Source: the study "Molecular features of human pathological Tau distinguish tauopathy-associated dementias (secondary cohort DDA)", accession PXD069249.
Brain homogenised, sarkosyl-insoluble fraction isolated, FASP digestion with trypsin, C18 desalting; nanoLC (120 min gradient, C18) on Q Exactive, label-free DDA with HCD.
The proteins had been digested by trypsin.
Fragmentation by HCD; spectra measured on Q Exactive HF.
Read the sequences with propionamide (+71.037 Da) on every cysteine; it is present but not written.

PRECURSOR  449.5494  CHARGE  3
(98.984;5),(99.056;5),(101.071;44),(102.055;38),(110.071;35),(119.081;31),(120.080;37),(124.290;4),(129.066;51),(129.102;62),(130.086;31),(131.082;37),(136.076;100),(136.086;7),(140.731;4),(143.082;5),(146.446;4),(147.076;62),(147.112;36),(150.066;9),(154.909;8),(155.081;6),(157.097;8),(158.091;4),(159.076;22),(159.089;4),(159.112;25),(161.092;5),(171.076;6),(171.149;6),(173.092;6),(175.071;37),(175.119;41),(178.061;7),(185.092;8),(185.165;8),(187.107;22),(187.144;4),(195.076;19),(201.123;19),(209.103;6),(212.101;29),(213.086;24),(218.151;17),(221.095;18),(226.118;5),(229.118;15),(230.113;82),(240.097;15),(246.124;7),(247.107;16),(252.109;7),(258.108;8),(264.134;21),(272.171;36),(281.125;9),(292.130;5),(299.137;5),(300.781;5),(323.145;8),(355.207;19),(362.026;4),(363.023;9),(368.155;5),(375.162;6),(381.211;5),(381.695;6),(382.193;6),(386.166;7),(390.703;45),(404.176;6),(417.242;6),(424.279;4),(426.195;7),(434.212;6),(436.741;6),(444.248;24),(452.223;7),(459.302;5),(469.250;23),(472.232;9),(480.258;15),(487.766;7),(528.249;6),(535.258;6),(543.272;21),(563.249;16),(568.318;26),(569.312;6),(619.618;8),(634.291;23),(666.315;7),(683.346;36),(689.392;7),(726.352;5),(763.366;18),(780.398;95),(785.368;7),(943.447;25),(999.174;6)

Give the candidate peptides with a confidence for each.
SSTQYPDVNHAK
Assignment confidence: 99%
Alternatives: none close

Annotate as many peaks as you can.
147.112 = y1, 218.151 = y2, 355.207 = y3, 469.250 = y4, 568.318 = y5, 683.346 = y6, 780.398 = y7, 390.703 = y7 2+, 472.232 = y8 2+, 175.071 = b2, 404.176 = b4, 129.102 = y1-H2O, 130.086 = y1-NH3, 201.123 = y2-NH3, 452.223 = y4-NH3, 666.315 = y6-NH3, 763.366 = y7-NH3, 381.695 = y7-H2O 2+, 382.193 = y7-NH3 2+, 258.108 = b3-H2O, 386.166 = b4-H2O, 147.076 = a2, 323.145 = internal NHA, 426.195 = internal PDVN, 634.291 = internal PDVNHA, 101.071 = imm(Q), 110.071 = imm(H), 136.076 = imm(Y)

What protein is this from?
Malate dehydrogenase, cytoplasmic (MDH1, P40925), residues 188 to 199.

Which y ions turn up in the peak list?
y1, y2, y3, y4, y5, y6, y7 and y8.